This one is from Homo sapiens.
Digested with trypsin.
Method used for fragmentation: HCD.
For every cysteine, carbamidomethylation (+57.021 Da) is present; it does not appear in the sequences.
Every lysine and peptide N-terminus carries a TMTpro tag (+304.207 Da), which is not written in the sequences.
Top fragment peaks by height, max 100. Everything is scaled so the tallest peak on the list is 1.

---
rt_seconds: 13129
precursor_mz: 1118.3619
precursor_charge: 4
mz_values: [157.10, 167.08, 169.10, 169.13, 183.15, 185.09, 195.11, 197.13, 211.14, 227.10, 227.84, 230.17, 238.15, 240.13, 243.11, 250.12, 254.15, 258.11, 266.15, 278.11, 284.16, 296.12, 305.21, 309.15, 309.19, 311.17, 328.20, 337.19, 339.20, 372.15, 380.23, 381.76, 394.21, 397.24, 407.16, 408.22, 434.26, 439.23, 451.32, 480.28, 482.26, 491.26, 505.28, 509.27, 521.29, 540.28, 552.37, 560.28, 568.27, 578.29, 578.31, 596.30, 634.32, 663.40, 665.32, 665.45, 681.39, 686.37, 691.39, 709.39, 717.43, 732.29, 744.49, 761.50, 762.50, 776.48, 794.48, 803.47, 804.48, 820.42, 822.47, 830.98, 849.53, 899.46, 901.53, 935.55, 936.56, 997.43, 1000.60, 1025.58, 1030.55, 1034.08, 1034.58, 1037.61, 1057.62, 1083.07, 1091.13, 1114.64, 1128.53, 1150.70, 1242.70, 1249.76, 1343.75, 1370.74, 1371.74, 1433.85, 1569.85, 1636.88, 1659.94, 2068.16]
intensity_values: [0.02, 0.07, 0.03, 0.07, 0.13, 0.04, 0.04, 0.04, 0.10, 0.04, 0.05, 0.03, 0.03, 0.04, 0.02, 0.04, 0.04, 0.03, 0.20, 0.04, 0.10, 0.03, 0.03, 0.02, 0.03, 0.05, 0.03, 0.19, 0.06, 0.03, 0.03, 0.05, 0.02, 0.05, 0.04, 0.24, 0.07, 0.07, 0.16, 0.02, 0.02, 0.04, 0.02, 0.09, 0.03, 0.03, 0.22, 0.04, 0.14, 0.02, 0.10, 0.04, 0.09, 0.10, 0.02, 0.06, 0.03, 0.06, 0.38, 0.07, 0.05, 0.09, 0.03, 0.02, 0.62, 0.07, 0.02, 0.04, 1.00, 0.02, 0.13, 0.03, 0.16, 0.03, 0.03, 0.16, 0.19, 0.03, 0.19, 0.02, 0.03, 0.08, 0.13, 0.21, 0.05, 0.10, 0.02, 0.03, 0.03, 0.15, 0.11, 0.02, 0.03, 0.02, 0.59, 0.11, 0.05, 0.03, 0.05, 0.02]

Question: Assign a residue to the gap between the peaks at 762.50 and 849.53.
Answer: Difference 87.03, in line with serine (S) (residue mass 87.03).

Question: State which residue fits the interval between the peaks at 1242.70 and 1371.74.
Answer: Difference 129.04, in line with glutamate (E) (residue mass 129.04).

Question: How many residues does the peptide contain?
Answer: 38 residues long.

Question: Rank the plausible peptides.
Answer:
  ESGLLPVGGQEPPAAATSLLLPIQS[+79.9663]PEPSVITSSPLTK | 98%

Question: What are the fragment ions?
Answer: 804.48 b(5)+ | 762.50 y(4)+ | 1371.74 b(11)+ | 691.39 b(4)+ | 408.22 int. PPAAA | 552.37 y(2)+ | 1037.61 y(7)+ | 266.15 int. PPA | 1000.60 b(7)+ | 936.56 y(6)+ | 337.19 int. PPAA | 849.53 y(5)+ | 451.32 y(1)+ | 1150.70 y(8)+ | 568.27 int. PVGGQE | 183.15 int. LP-CO | 1034.58 y(17)-H3PO4++ iso1 | 1433.85 y(11)+ | 1242.70 b(10)+ | 578.31 b(3)+ | 1083.07 y(17)++ | 663.40 a(4)+ | 284.16 int. PSV | 211.14 int. LP | 732.29 int. PIQS[+79.9663]PE | 509.27 int. PPAAAT | 1034.08 y(17)-H3PO4++ | 439.23 int. PVGGQ | 167.08 int. PS-H2O | 434.26 b(1)+ | 776.48 a(5)+ | 169.13 int. PV-CO | 339.20 int. PIQ | 665.45 y(3)+ | 381.76 y(4)++ | 717.43 y(11)++ | 1057.62 b(8)+ | 1659.94 y(13)+ | 397.24 int. PSVI | 311.17 int. PVGG | 185.09 int. PS | 197.13 int. PV | 227.10 int. EP | 240.13 int. PAA | 195.11 int. PP | 254.15 int. PVG | 1114.64 b(9)+ | 305.21 whole tag | 1343.75 a(11)+ | 521.29 b(2)+ | 258.11 int. QE | 901.53 b(6)+ | 1636.88 b(14)+ | 372.15 int. GGQE | 744.49 y(4)-H2O+ | 169.10 int. PA | 1249.76 y(9)+ | 157.10 int. VG | 243.11 int. GGQ

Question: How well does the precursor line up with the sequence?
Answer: The computed m/z is 1118.3625; the error is therefore -0.5 ppm.

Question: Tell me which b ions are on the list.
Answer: b1, b2, b3, b4, b5, b6, b7, b8, b9, b10, b11 and b14.